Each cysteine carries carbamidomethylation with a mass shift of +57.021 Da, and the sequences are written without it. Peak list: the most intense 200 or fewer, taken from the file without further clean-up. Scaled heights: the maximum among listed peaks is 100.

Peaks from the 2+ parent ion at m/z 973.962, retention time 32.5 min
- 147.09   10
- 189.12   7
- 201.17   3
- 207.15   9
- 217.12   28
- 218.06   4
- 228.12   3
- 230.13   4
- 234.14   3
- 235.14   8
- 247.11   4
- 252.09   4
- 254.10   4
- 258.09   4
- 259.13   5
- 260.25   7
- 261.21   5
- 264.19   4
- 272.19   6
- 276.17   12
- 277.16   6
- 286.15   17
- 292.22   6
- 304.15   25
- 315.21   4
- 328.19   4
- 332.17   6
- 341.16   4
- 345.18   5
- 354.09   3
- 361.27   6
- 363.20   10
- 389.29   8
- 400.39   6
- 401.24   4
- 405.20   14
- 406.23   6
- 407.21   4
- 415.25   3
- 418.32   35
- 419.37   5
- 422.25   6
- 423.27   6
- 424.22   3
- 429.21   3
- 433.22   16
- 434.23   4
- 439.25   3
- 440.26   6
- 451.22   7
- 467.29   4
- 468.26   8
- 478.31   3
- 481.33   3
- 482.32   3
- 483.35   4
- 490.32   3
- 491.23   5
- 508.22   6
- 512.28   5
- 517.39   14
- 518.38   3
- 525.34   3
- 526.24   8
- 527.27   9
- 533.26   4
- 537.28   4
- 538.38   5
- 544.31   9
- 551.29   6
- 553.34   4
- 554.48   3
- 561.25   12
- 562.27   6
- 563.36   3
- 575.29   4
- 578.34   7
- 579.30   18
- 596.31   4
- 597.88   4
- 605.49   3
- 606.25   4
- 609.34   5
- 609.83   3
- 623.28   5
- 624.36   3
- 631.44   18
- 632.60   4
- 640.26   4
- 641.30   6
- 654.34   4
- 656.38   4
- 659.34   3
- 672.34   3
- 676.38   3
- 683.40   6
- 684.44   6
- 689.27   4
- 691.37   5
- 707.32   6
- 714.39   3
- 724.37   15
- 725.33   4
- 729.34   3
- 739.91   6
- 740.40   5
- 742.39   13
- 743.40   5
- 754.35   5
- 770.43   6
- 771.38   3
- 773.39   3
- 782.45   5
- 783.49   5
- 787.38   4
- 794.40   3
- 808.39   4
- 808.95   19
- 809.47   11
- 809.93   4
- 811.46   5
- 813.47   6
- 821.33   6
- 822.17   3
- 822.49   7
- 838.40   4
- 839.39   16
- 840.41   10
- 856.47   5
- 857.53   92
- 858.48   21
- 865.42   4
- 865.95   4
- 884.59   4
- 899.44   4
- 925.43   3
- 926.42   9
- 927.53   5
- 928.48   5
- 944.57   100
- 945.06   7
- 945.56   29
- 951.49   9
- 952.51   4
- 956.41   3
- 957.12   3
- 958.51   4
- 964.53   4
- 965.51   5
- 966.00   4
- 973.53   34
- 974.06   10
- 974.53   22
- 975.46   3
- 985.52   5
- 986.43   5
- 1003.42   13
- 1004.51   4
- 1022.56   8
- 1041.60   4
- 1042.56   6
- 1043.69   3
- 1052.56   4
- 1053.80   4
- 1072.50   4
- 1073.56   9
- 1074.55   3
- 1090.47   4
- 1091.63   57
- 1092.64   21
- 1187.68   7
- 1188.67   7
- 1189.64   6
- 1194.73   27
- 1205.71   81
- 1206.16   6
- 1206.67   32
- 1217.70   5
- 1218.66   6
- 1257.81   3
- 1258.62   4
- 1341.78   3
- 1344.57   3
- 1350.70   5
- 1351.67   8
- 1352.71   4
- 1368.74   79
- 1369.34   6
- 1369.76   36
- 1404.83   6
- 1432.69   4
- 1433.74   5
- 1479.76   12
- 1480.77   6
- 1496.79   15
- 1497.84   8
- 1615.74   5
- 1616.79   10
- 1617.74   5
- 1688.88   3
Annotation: y1 (147.09), y2 (260.25), y3 (361.27), y4 (418.32), y5 (517.39), y6 (631.44), y8 (857.53), y9 (944.57), y10 (1091.63), y11 (1205.71), y12 (1368.74), y13 (1496.79), b2 (217.12), b3 (304.15), b4 (451.22), b5 (579.30), b6 (742.39), b7 (856.47), b8 (1003.42), b9 (1090.47), y11-NH3 (1188.67), y12-H2O (1350.70), y12-NH3 (1351.67), y13-NH3 (1479.76), b3-H2O (286.15), b4-H2O (433.22), b5-H2O (561.25), b6-H2O (724.37), b7-H2O (838.40), b7-NH3 (839.39), b8-H2O (985.52), b9-H2O (1072.50), a2 (189.12), a3 (276.17), a4 (423.27), a5 (551.29), a6 (714.39), b9-NH3 or y10-H2O (1073.56), y4 iso1 (419.37), b4-H2O iso1 (434.23), y5 iso1 (518.38), y6 iso1 (632.60), b7-NH3 iso1 (840.41), y8 iso1 (858.48), b8 iso1 (1004.51), y10 iso1 (1092.64), y11-NH3 iso1 (1189.64), y12-NH3 iso1 (1352.71), y13-NH3 iso1 (1480.77), y13 iso1 (1497.84)
Matches:
1. TDSFQYNFSPENVGTIK	confident, 99%
Monoisotopic mass: 1945.9058 Da; Matched intensity: 50%; Cleavages seen: 14 of 16; Protein: Uncharacterized protein (Nmar_1676, A9A2P5); Taxon: Nitrosopumilus maritimus; Residues the ladder does not order: T1-D2, P10-E11

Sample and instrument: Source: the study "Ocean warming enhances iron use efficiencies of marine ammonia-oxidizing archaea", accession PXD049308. In terms of species, the sample is from Nitrosopumilus maritimus SCM1. Sample details: strain: SCM1; material: whole cells; medium: trace metal clean medium with 1 mM ammonia. The protein sample was treated with trypsin for digestion. Tandem mass spectra were obtained on Orbitrap Fusion. Fragments were measured at unit resolution, so match them within 0.5 m/z.